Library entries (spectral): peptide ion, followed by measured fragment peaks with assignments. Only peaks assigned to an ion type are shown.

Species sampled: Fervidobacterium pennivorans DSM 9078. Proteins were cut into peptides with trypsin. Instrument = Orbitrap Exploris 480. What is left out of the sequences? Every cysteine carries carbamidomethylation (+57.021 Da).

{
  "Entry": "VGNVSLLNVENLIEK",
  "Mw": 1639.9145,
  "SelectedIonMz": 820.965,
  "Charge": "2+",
  "mz_values": [129.102, 147.113, 157.097, 258.145, 271.140, 276.156, 342.214, 370.209, 389.239, 440.215, 552.308, 616.370, 745.407, 844.472, 958.524, 1071.604, 1184.699, 1271.717],
  "intensity_values": [26, 18, 11, 14, 100, 13, 37, 17, 13, 16, 12, 24, 26, 19, 53, 70, 28, 82],
  "assignment": ["a2", "y1", "b2", "y2-H2O", "b3", "y2", "a4", "b4", "y3", "b5-NH3", "b6-H2O", "y5", "y6", "y7", "y8", "y9", "y10", "y11"]
}
Probability: 0.99